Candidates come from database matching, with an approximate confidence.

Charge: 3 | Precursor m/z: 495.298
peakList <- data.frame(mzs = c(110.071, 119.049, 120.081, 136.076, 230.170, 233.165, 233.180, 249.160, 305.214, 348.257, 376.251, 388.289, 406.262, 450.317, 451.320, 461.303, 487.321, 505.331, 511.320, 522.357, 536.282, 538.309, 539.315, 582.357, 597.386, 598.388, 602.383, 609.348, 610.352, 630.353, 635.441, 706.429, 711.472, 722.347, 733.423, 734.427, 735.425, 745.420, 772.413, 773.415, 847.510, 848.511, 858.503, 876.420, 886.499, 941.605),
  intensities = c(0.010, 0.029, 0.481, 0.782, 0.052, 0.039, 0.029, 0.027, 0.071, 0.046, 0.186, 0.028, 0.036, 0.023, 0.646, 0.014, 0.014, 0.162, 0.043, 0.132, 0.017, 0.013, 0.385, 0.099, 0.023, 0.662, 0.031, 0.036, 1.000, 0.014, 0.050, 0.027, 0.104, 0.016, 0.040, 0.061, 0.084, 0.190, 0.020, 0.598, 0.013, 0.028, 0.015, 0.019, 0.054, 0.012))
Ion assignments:
imm(F): 120.081
imm(Y): 136.076
intact tag: 305.214
a_1+: 348.257
b_1+: 376.251
y_1+: 451.320
a_2+: 511.320
b_2+: 539.315
a_3+: 582.357
y_2+: 598.388
b_3+: 610.352
y_3+: 711.472
a_4+: 745.420
b_4+: 773.415
a_5+: 858.503
b_5+: 886.499
Candidates, best first:
- (tmtpro)-AYAYLFK(tmtpro), 0.99
PTMs: a TMTpro tag on the N-terminus and a TMTpro tag on K7; Intensity explained: 83%; Bond coverage: 6 of 6; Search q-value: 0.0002; Measured neutral mass: 1482.872 Da

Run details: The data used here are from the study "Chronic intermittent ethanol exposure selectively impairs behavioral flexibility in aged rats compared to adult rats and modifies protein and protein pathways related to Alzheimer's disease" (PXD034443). organism=Rattus norvegicus. Proteolysis was carried out with trypsin. The data come from Q Exactive HF.